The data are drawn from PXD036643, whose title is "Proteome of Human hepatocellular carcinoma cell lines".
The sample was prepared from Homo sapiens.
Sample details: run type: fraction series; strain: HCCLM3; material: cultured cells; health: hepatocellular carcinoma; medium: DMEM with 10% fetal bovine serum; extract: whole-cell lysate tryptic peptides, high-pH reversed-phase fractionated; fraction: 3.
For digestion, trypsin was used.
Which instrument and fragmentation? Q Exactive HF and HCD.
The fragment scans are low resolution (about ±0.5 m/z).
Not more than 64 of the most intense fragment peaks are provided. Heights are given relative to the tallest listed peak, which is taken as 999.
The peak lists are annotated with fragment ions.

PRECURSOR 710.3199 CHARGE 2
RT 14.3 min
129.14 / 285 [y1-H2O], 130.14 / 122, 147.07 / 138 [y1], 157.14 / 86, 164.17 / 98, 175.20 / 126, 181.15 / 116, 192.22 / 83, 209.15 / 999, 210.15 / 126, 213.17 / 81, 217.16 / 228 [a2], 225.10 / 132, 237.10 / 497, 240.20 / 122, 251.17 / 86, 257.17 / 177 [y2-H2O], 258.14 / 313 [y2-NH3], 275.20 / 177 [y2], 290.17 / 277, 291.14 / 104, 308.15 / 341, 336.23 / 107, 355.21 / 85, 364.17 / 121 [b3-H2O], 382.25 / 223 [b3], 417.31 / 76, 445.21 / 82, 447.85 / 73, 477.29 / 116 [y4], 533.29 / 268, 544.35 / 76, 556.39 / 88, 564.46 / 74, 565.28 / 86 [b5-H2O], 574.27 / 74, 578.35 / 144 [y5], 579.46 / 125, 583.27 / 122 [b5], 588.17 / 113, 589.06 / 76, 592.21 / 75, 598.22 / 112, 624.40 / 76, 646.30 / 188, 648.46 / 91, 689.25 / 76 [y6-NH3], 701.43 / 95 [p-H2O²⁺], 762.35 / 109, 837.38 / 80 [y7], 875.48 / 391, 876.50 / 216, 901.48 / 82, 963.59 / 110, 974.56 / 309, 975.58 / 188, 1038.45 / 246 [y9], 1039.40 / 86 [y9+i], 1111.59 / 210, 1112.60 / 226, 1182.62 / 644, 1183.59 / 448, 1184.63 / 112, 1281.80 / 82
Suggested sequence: MLHSNMQTSDQK - near certain, 99%
Precursor mass error: -2.1 ppm
Intensity explained: 24%
Bonds covered: 6 of 11
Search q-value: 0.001
Protein: 3'-5' RNA helicase YTHDC2 (YTHDC2, Q9H6S0)
Organism: Homo sapiens
Observed mass: 1418.625 Da
Specificity: one end was not made by the enzyme